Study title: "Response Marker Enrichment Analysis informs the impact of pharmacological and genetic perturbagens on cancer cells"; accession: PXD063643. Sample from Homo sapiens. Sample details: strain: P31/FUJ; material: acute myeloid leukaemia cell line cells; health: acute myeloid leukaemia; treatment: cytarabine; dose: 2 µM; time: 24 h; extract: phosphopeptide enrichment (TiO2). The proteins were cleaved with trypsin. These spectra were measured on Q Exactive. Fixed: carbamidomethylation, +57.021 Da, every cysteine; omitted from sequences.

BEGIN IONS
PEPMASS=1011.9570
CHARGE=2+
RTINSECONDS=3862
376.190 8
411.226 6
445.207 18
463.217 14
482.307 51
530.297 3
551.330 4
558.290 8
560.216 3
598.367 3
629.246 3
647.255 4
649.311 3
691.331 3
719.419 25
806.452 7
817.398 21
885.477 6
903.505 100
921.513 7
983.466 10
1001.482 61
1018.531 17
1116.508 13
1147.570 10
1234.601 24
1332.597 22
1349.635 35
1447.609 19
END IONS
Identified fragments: 903.51 [y(9)-H3PO4]; 1001.48 [y(9)]; 482.31 [y(4)]; 1349.64 [y(13)-H3PO4]; 719.42 [y(7)-H3PO4]; 1234.60 [y(12)-H3PO4]; 1332.60 [y(12)]; 817.40 [y(7)]; 1447.61 [y(13)]; 445.21 [b(4)-H2O]; 1018.53 [y(10)-H3PO4]; 463.22 [b(4)]; 1116.51 [y(10)]; 983.47 [y(9)-H2O]; 1147.57 [y(11)-H3PO4]; 376.19 [b(3)]; 558.29 [b(5)-H2O]; 806.45 [y(8)-H3PO4]; 551.33 [y(5)-H3PO4]; 691.33 [b(6)]; 649.31 [y(5)]
Candidates:
  DLFSLDSEDPSPAS[Phospho]PPLR (confidence 99%)
Elemental formula: C85H132N21O34P
Monoisotopic mass: 2021.8983 Da
Matched intensity: 93%
Backbone bonds with an ion: 9 of 17
Source protein: PAXIP1-associated glutamate-rich protein 1 (PAGR1, Q9BTK6)
Protein's organism: Homo sapiens
Neutral mass: 2021.899 Da
Residues whose order the peaks leave open: D1-F3, S7-E8, P10-S11, P12-A13, P15-R18